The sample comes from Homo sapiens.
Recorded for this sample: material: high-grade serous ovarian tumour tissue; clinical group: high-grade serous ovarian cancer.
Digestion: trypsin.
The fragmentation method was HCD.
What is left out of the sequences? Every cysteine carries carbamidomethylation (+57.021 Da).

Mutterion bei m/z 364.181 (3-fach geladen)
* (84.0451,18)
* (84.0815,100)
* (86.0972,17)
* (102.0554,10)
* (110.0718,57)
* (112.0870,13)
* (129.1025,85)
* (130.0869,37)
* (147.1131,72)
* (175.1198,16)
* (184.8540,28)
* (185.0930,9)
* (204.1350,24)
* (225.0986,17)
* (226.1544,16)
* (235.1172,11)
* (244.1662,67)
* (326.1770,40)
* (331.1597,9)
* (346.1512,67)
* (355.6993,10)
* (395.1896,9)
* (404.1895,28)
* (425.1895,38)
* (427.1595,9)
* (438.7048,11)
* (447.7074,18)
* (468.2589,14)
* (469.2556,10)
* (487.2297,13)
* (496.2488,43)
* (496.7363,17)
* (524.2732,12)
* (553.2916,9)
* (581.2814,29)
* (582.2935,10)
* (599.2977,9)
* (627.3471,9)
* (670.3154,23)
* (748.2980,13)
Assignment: VPSHSDSHPK
Probability correct: 99%
Lower-ranked matches: none close
Modifications: none; Calculated monoisotopic mass: 1089.5203 Da; Bond coverage: 7 of 9; Source protein: Fibronectin type III domain-containing protein 1 (FNDC1, Q4ZHG4); Precursor neutral mass: 1089.521 Da; Order not fixed by the main ion series: S5-D6, S7-H8
Peak assignments:
* (84.0451,18) <unassigned>
* (84.0815,100) <immonium K-NH3>
* (86.0972,17) <unassigned>
* (102.0554,10) <unassigned>
* (110.0718,57) <immonium H>
* (112.0870,13) <unassigned>
* (129.1025,85) <y1-H2O>
* (130.0869,37) <y1-NH3>
* (147.1131,72) <y1>
* (175.1198,16) <unassigned>
* (184.8540,28) <unassigned>
* (185.0930,9) <unassigned>
* (204.1350,24) <unassigned>
* (225.0986,17) <unassigned>
* (226.1544,16) <y2-H2O>
* (235.1172,11) <unassigned>
* (244.1662,67) <y2>
* (326.1770,40) <unassigned>
* (331.1597,9) <y9^3>
* (346.1512,67) <unassigned>
* (355.6993,10) <unassigned>
* (395.1896,9) <y7-H2O^2>
* (404.1895,28) <y7^2>
* (425.1895,38) <unassigned>
* (427.1595,9) <internal-SHSD>
* (438.7048,11) <y8-H2O^2>
* (447.7074,18) <y8^2>
* (468.2589,14) <y4>
* (469.2556,10) <unassigned>
* (487.2297,13) <y9-H2O^2>
* (496.2488,43) <unassigned>
* (496.7363,17) <unassigned>
* (524.2732,12) <unassigned>
* (553.2916,9) <unassigned>
* (581.2814,29) <unassigned>
* (582.2935,10) <unassigned>
* (599.2977,9) <unassigned>
* (627.3471,9) <unassigned>
* (670.3154,23) <y6>
* (748.2980,13) <unassigned>